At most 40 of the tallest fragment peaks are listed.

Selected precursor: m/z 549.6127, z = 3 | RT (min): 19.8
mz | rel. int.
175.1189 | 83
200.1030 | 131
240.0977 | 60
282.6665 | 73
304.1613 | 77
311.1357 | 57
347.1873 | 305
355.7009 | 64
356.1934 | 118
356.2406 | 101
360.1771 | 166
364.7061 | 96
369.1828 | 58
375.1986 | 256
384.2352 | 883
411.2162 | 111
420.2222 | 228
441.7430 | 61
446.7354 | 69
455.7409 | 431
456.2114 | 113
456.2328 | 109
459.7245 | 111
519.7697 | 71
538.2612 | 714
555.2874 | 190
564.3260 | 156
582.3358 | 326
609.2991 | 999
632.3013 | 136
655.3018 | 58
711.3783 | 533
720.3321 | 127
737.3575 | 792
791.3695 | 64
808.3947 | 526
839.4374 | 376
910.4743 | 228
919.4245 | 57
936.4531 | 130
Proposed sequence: RQVPTEQAQAYAER
Chance of being right: 0.99
Elemental formula: C69H111N23O24
Monoisotopic mass: 1645.8172 Da
Backbone bonds with an ion: 10 of 13
Neutral mass: 1645.816 Da
Peak assignments: y(1) 175.1189 | internal QA 200.1030 | b(5)-H2O++ 282.6665 | y(2) 304.1613 | b(6)-H2O++ 347.1873 | b(6)++ 356.1934 | a(3) 356.2406 | y(6)-H2O++ 360.1771 | y(6)++ 369.1828 | y(3) 375.1986 | b(3) 384.2352 | b(7)-H2O++ 411.2162 | b(7)++ 420.2222 | b(8)-H2O++ 446.7354 | b(8)++ 455.7409 | internal PTEQ 456.2114 | y(8)-H2O++ 459.7245 | b(9)++ 519.7697 | y(4) 538.2612 | b(10)++ 555.2874 | b(5)-H2O 564.3260 | b(5) 582.3358 | y(5) 609.2991 | y(11)++ 632.3013 | internal PTEQAQ 655.3018 | b(6) 711.3783 | y(6)-NH3 720.3321 | y(6) 737.3575 | y(7)-NH3 791.3695 | y(7) 808.3947 | b(7) 839.4374 | b(8) 910.4743 | y(8)-NH3 919.4245 | y(8) 936.4531

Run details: The sample: run type: standard. Fragmentation: HCD. Sample: chemically synthesised peptides.